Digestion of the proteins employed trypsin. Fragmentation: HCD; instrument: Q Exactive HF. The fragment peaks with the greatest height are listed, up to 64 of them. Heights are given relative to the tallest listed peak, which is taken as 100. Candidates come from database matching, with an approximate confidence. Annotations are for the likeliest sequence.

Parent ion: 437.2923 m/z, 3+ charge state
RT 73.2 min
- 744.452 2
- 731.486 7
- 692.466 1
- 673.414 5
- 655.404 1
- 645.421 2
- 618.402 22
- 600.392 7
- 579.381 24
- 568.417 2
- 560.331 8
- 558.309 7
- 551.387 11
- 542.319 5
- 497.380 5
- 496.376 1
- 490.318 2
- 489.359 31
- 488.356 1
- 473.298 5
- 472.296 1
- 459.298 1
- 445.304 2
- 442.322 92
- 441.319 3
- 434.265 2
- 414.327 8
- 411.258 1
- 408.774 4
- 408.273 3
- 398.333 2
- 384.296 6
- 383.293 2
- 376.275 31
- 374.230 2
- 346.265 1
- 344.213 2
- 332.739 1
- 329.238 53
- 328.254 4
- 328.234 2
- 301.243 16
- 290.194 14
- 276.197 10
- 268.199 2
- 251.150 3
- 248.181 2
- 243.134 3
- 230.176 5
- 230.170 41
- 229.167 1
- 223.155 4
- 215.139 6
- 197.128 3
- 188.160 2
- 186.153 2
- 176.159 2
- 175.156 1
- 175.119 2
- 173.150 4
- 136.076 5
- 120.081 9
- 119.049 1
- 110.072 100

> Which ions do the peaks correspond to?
[(110.072, "imm. H"), (215.139, "LE-CO internal"), (223.155, "LH-CO internal"), (230.170, "whole tag"), (243.134, "LE internal"), (251.150, "LH internal"), (290.194, "b_3++"), (301.243, "a_1"), (329.238, "b_1"), (376.275, "y_1"), (411.258, "b_5++"), (414.327, "a_2"), (442.322, "b_2"), (489.359, "y_2"), (551.387, "a_3"), (579.381, "b_3"), (600.392, "y_3-H2O"), (618.402, "y_3"), (692.466, "b_4"), (731.486, "y_4")]

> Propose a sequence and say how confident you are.
[TMT6plex]-VLHLELK[TMT6plex] [high, 99%]

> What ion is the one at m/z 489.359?
For m/z 489.359, the assignment is y_2: the last 2 residues (LK), charge 1+.

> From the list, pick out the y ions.
y1, y2, y3 and y4.